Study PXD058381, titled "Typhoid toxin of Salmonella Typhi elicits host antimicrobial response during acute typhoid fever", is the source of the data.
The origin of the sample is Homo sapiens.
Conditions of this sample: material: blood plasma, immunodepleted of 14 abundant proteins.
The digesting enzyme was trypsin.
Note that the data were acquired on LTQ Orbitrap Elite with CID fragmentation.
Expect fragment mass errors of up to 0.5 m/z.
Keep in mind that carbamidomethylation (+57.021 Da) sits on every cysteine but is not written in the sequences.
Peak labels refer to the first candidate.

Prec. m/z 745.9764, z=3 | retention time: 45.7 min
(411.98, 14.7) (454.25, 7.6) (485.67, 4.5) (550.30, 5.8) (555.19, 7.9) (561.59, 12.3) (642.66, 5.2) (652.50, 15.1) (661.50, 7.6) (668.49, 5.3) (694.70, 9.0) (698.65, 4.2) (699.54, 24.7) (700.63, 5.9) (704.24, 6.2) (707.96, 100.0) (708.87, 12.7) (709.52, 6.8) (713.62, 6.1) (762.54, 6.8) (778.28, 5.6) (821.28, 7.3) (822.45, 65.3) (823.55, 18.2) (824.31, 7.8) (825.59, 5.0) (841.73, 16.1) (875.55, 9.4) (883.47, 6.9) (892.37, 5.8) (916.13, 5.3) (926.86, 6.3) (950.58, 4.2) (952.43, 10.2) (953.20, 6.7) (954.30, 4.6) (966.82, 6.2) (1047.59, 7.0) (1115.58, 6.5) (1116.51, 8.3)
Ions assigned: y7++ (411.98) | y3 (454.25) | y4 (555.19) | y10++ (561.59) | y5 (668.49) | b12++ (707.96) | y7 (822.45) | y7 M+1 (823.55) | b15++ (841.73) | y15++ (875.55) | y8 (950.58) | b8 (952.43) | b9 (1115.58)
Peptide candidates: {"MHSMNGFM[Oxidation]YGNQPGLTM[Oxidation]CK": 0.55, "MHSM[Oxidation]NGFMYGNQPGLTM[Oxidation]CK": 0.20, "M[Oxidation]HSMNGFMYGNQPGLTM[Oxidation]CK": 0.15}
The doubt is over which residue is modified.
Neutral mass: 2234.907 Da